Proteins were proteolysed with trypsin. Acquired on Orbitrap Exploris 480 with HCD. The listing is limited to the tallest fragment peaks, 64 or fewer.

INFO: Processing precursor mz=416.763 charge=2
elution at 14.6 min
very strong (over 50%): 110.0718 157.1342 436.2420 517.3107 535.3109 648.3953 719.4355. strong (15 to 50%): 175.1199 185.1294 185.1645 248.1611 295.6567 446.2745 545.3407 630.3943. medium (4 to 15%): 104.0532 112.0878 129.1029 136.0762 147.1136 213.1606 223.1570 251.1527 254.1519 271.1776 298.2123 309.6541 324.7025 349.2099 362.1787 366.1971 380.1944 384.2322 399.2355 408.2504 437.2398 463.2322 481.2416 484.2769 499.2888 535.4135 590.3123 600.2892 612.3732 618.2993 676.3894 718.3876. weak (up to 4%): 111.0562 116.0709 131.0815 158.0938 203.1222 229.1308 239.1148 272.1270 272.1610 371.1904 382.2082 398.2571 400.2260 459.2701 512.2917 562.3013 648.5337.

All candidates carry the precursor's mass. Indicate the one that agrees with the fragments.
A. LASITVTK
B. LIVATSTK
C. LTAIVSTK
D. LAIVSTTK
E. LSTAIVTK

D, namely LAIVSTTK.

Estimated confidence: confident
Assignments:
129.1029 y1-H2O
147.1136 y1
157.1342 a2
185.1294 b2
185.1645 int(IV-CO)
213.1606 int(IV)
248.1611 y2
298.2123 b3
324.7025 y6++
349.2099 y3
408.2504 p-NH3++
436.2420 y4
535.3109 y5
648.3953 y6
719.4355 y7
Probably mixed in: HLETHLASLAR (3+), giving y1 175.1199, b2 251.1527, b3 380.1944, y4 446.2745, b4 481.2416, y5 517.3107, b5 618.2993, y6 630.3943